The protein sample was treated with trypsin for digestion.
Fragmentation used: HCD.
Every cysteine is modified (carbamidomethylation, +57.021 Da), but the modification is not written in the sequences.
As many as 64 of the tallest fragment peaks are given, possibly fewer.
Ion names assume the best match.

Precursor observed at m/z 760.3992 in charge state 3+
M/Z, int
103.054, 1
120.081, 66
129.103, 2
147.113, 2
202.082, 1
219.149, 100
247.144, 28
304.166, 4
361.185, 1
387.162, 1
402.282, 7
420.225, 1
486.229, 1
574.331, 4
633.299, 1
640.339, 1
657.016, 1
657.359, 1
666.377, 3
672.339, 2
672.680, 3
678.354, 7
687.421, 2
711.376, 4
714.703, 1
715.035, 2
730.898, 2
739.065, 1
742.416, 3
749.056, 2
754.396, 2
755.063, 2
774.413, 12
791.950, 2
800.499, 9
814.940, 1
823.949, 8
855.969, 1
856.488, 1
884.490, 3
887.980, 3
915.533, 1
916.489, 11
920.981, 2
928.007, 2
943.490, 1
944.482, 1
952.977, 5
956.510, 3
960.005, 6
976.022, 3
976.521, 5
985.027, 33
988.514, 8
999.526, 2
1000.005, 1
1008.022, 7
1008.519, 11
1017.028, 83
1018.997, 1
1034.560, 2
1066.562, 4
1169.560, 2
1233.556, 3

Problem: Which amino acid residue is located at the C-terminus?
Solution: K (lysine).

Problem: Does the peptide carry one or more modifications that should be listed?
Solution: Yes; oxidation on M13.

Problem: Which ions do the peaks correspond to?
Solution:
y1 147.113
y3 402.282
y5 574.331
y6 687.421
y7 800.499
y8 915.533
y11^2 666.377
y12^2 730.898
y13^2 774.413
y14^2 823.949
y15^2 887.980
y16^2 916.489
y17^2 960.005
y18^2 988.514
y19^2 1017.028
y19^3 678.354
y20^2 1066.562
y20^3 711.376
b2 247.144
b3 304.166
b4 361.185
b7 633.299
y1-H2O 129.103
y13-CH4SO^2 742.416
y14-CH4SO^2 791.950
y14-H2O^2 814.940
y16-CH4SO^2 884.490
y17-CH4SO^2 928.007
y18-CH4SO^2 956.510
y19-CH4SO^2 985.027
y19-H2O^2 1008.022
y20-CH4SO^2 1034.560
a2 219.149
precursor-CH4SO^3 739.065
precursor-H2O^3 754.396
int. GGS 202.082
Imm-F 120.081
y19-H2O^2+i 1008.519

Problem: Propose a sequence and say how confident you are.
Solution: FVGGSGQVSERIM(+15.99)DLLGDRVK
Reliability: very high, 99%